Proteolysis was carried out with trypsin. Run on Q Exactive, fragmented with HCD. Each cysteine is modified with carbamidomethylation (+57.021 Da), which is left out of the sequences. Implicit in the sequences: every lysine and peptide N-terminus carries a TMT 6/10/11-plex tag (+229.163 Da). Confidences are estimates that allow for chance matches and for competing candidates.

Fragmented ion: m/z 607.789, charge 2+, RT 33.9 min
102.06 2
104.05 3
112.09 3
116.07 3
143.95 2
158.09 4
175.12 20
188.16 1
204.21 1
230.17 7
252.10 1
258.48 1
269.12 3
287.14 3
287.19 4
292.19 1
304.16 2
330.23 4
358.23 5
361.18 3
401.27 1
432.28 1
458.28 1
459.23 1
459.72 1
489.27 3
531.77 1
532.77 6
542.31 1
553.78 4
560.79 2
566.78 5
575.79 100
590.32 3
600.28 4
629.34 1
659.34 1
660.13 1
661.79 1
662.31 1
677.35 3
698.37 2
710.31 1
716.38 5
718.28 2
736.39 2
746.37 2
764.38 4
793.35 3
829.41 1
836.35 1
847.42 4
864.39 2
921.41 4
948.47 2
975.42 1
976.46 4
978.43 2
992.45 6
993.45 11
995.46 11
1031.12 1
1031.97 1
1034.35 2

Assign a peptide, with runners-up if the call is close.
GAMTSSM[Oxidation]ER
Confidence in the match: confident

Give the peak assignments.
175.12,y1
304.16,y2
287.19,b1
358.23,b2
489.27,b3
590.32,b4
677.35,b5
764.38,b6
158.09,y1-NH3
287.14,y2-NH3
662.31,y6-CH4SO
793.35,y7-CH4SO
864.39,y8-CH4SO
659.34,b5-H2O
746.37,b6-H2O
847.42,b7-CH4SO
976.46,b8-CH4SO
330.23,a2
736.39,a6
575.79,p-CH4SO(2+)
102.06,Imm-E
104.05,Imm-M
112.09,Imm-R-NH3
230.17,whole tag

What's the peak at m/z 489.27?
Ion: b3. m/z: 489.27. Corresponds to the first 3 residues (GAM), charge 1+.

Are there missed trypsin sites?
Missed sites: 0.

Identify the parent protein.
Myelin expression factor 2 (Myef2, Q8C854), residues 398 to 406.